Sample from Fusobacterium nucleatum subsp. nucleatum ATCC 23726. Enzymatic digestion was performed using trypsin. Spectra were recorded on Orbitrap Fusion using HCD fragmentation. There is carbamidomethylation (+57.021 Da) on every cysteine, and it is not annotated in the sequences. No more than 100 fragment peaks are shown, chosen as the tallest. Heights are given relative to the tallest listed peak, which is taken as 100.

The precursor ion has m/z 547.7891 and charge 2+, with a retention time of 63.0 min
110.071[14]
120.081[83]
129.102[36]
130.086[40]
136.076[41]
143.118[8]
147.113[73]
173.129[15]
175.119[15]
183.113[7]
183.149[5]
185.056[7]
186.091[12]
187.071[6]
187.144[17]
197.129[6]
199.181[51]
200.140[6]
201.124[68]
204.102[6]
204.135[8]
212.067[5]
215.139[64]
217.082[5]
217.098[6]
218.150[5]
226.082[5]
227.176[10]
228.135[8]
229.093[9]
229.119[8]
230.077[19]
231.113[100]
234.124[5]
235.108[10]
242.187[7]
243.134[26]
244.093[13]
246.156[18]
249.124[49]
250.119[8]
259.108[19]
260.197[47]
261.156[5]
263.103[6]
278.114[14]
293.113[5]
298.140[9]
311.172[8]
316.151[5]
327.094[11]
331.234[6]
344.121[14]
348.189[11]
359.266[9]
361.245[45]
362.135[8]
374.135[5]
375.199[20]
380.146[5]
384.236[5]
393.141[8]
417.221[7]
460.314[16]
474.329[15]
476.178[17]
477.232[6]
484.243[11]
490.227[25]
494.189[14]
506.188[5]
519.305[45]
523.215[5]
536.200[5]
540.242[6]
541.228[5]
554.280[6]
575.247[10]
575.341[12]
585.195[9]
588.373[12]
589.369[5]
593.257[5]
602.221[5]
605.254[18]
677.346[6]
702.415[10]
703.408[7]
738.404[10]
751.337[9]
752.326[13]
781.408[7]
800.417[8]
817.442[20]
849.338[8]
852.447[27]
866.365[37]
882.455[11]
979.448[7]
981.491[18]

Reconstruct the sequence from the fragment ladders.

The precursor's neutral mass is 1093.564 Da, given m/z 547.7891 and charge 2+.

With water plus a proton (19.018) as the starting point, the y ladder from the C-terminus reads:
y1 147.113: +128.095 = K
y2 260.197: +113.084 = L/I
y3 359.266: +99.069 = V
y4 460.314: +101.048 = T
y5 575.341: +115.027 = D
y6 738.404: +163.063 = Y
y7 852.447: +114.043 = N
y8 981.491: +129.044 = E
From the final y ion to the full peptide (MH+): 113.08 = L/I

For the matched peptide, IENYDTVLK, the calculated mass is 1093.566 Da. The mass differences alone cannot distinguish L from I.

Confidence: 99%
Labelled peaks:
m/z 147.113: y1
m/z 260.197: y2
m/z 359.266: y3
m/z 460.314: y4
m/z 575.341: y5
m/z 738.404: y6
m/z 852.447: y7
m/z 981.491: y8
m/z 243.134: b2
m/z 129.102: y1-H2O
m/z 130.086: y1-NH3
m/z 242.187: y2-H2O
m/z 215.139: a2
m/z 298.140: DTV-H2O internal
m/z 316.151: DTV internal
m/z 362.135: YDT-H2O internal
m/z 380.146: YDT internal
m/z 393.141: NYD internal
m/z 494.189: NYDT internal
m/z 136.076: immonium Y